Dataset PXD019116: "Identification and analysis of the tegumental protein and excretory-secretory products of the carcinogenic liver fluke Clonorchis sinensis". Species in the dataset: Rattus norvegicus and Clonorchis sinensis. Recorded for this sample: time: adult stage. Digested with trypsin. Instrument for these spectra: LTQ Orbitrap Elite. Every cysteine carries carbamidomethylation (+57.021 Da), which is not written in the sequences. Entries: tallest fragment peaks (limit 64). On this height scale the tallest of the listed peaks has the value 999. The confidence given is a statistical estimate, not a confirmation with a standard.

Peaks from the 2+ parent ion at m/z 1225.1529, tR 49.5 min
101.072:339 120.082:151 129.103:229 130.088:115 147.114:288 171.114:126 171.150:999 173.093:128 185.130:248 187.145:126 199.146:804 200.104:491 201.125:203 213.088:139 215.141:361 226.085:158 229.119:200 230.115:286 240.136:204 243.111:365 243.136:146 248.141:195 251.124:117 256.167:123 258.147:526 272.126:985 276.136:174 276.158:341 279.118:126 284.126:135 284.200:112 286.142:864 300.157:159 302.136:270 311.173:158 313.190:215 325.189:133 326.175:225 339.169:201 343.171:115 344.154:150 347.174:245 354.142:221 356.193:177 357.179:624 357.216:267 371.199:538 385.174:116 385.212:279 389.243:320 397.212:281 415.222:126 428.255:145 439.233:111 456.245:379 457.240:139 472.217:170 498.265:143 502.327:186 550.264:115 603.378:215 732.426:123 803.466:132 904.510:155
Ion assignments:
y1 147.11
y2 276.16
y3 389.24
y4 502.33
y5 603.38
y6 732.43
y7 803.47
y8 904.51
b2 199.15
b3 256.17
b4 371.20
y1-H2O 129.10
y1-NH3 130.09
y2-H2O 258.15
a2 171.15
int VGD 272.13
int TAE-H2O 284.13
int GDL 286.14
int DLA 300.16
int TAE 302.14
int LAQ 313.19
int AQF 347.17
int NQL 356.19
int GDLA 357.18
int VGDL 385.21
int LTAE 415.22
int TQNQ 472.22
imm. Q 101.07
imm. F 120.08
Possible sequences: {"VVGDLAQFMTQNQLTAETLLEK": "99%"}
Modified residues: none; Calculated monoisotopic mass: 2448.2570 Da; Precursor mass error: +14.0 ppm; Share of listed intensity explained: 59%; Cleavages seen: 11 of 21; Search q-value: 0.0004; From protein: Pyruvate carboxylase (CSKR_100146, A0A8T1LZE6); Order not fixed by the main ion series: L5-L14